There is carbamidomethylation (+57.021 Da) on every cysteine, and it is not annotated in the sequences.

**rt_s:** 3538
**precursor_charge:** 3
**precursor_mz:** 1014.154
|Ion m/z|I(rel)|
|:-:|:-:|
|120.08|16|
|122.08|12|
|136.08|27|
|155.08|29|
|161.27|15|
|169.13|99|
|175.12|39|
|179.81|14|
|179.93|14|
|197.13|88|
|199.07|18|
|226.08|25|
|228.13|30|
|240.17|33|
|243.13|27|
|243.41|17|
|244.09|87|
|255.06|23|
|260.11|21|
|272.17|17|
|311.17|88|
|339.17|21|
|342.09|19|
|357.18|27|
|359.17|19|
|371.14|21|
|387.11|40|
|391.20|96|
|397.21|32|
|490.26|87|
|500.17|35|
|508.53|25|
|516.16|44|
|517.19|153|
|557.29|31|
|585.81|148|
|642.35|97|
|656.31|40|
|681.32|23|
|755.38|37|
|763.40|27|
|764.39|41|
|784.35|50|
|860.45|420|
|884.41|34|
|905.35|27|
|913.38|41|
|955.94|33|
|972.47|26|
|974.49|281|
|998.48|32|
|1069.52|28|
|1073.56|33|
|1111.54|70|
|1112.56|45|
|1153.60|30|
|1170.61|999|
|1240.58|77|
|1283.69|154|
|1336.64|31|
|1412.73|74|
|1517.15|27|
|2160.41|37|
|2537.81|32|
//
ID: ASDNEPGIEMQVEN(+0.98)LELPVNPSSVVSER, low / ASDNEPGIEMQ(+0.98)VENLELPVNPSSVVSER, low
From protein: 5-hydroxytryptamine receptor 2C (HTR2C, P28335)
Location: 427-454
Species: Homo sapiens
Explained peaks, assuming the first:
| m/z | ion |
|---|---|
| 155.08 | int PG |
| 169.13 | int PV-CO |
| 175.12 | y1 |
| 197.13 | int PV |
| 226.08 | int NE-H2O |
| 228.13 | int QV |
| 243.13 | int IE |
| 244.09 | int NE |
| 260.11 | int MQ |
| 311.17 | int PVN |
| 339.17 | int QVE-H2O |
| 357.18 | int QVE |
| 359.17 | int MQV |
| 391.20 | y3 |
| 397.21 | int EPGI |
| 490.26 | y4 |
| 517.19 | b5 |
| 557.29 | int PSSVVS |
| 585.81 | y11²⁺ |
| 642.35 | y12²⁺ |
| 656.31 | int PGIEMQ |
| 763.40 | y7 |
| 784.35 | b8 |
| 860.45 | y8 |
| 974.49 | y9 |
| 1073.56 | y10 |
| 1153.60 | y11-NH3 |
| 1170.61 | y11 |
| 1283.69 | y12 |
| 1412.73 | y13 |

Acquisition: The sample comes from Homo sapiens. Cleavage enzyme: trypsin. The fragments were produced by HCD.